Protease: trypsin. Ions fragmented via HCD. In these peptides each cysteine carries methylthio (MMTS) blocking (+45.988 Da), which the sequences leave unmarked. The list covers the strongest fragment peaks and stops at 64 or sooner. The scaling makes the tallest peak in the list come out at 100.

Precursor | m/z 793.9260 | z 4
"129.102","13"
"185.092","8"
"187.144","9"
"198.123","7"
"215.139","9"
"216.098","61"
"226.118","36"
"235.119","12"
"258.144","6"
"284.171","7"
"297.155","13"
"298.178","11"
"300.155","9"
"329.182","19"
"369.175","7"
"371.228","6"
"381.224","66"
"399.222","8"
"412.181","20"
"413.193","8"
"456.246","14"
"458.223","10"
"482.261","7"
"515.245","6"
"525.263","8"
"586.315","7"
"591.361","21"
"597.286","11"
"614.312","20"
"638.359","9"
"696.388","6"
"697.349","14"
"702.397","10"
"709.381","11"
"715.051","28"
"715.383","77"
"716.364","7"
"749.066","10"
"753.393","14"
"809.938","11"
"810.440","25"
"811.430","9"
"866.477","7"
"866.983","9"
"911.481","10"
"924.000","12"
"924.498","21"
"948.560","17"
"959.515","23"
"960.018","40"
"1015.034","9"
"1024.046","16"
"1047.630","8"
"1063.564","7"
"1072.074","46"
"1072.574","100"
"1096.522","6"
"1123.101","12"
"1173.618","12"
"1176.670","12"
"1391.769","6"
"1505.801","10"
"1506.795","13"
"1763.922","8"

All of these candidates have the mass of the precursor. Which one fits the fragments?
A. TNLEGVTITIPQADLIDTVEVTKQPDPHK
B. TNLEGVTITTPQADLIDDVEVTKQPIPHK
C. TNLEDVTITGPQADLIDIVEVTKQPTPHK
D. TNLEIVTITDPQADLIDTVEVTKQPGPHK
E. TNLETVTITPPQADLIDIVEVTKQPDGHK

Which one? B, TNLEGVTITTPQADLIDDVEVTKQPIPHK. Compare the matched b and y ions: 8 for A, 19 for B, 5 for C, 6 for D and 4 for E.

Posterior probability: 0.99
Peaks accounted for:
- y1-H2O, 129.102
- int. TI-CO, 187.144
- int. PQ-CO, 198.123
- int. TI, 215.139
- b2, 216.098
- int. PQ, 226.118
- int. PH, 235.119
- int. GVT, 258.144
- y2, 284.171
- int. PQA, 297.155
- int. LEG, 300.155
- b3, 329.182
- int. GVTI, 371.228
- y3, 381.224
- int. LEGV, 399.222
- int. PQAD, 412.181
- b4, 458.223
- b5, 515.245
- int. PQADL, 525.263
- a6, 586.315
- y5, 591.361
- b6-NH3, 597.286
- b6, 614.312
- b7-H2O, 697.349
- y6-NH3, 702.397
- y19(3+), 715.051
- y13(2+), 753.393
- y14(2+), 809.938
- b8-H2O, 810.440
- y15(2+), 866.477
- y15(2+) 13C, 866.983
- b9-H2O, 911.481
- y16(2+), 924.000
- y16(2+) 13C, 924.498
- y8, 948.560
- y17(2+), 959.515
- y17(2+) 13C, 960.018
- y18-NH3(2+), 1015.034
- y9, 1047.630
- y19-NH3(2+), 1063.564
- y19(2+), 1072.074
- y19(2+) 13C, 1072.574
- y10, 1176.670
- y13, 1505.801
- y13 13C, 1506.795